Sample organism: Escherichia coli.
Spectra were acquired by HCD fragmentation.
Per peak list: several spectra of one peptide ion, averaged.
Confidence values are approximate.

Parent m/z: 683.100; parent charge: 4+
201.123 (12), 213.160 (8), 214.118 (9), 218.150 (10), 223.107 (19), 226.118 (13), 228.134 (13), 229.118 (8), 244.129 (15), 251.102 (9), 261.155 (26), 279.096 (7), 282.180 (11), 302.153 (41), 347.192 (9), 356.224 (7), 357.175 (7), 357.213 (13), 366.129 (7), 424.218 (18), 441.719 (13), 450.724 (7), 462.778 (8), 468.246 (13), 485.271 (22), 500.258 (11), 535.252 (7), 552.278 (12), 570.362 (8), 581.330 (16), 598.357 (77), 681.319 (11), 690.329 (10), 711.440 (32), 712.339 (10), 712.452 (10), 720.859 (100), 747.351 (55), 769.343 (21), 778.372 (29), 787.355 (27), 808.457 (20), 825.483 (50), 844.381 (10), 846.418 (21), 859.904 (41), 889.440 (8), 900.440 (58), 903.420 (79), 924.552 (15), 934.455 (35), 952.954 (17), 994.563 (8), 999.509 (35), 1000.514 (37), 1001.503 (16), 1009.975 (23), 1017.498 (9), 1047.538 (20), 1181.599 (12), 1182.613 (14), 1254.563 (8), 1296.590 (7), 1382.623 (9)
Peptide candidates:
1. KDIQLLNVSYDPTRELYEQYNK - 0.99
Molecular formula: C122H189N31O40
Matched intensity: 61%
Cleavages seen: 15 of 21
Source protein: Sulfate-binding protein (sbp, P0AG78)
Species: Escherichia coli
Order not fixed by the main ion series: K1-D2, P12-L16, N21-K22
Annotated peaks:
201.123 12 DI-CO internal
213.160 8 unassigned
214.118 9 NV internal
218.150 10 unassigned
223.107 19 SY-CO internal
226.118 13 b2-H2O
228.134 13 LN internal
229.118 8 DI internal
244.129 15 b2
251.102 9 SY internal
261.155 26 y2
279.096 7 YD internal
282.180 11 unassigned
302.153 41 unassigned
347.192 9 unassigned
356.224 7 b6(2+)
357.175 7 DIQ internal
357.213 13 b3
366.129 7 SYD internal
424.218 18 y3
441.719 13 unassigned
450.724 7 unassigned
462.778 8 b8(2+)
468.246 13 b4-NH3
485.271 22 b4
500.258 11 unassigned
535.252 7 y4-NH3
552.278 12 y4
570.362 8 a5
581.330 16 b5-NH3
598.357 77 b5
681.319 11 y5
690.329 10 unassigned
711.440 32 b6
712.339 10 y11-NH3(2+)
712.452 10 b6 isotope
720.859 100 y11(2+)
747.351 55 unassigned
769.343 21 unassigned
778.372 29 y12(2+)
787.355 27 unassigned
808.457 20 b7-NH3
825.483 50 b7
844.381 10 y6
846.418 21 unassigned
859.904 41 y13(2+)
889.440 8 unassigned
900.440 58 unassigned
903.420 79 y14(2+)
924.552 15 b8
934.455 35 unassigned
952.954 17 y15(2+)
994.563 8 b9-NH3
999.509 35 unassigned
1000.514 37 unassigned
1001.503 16 unassigned
1009.975 23 y16(2+)
1017.498 9 unassigned
1047.538 20 unassigned
1181.599 12 unassigned
1182.613 14 unassigned
1254.563 8 unassigned
1296.590 7 unassigned
1382.623 9 unassigned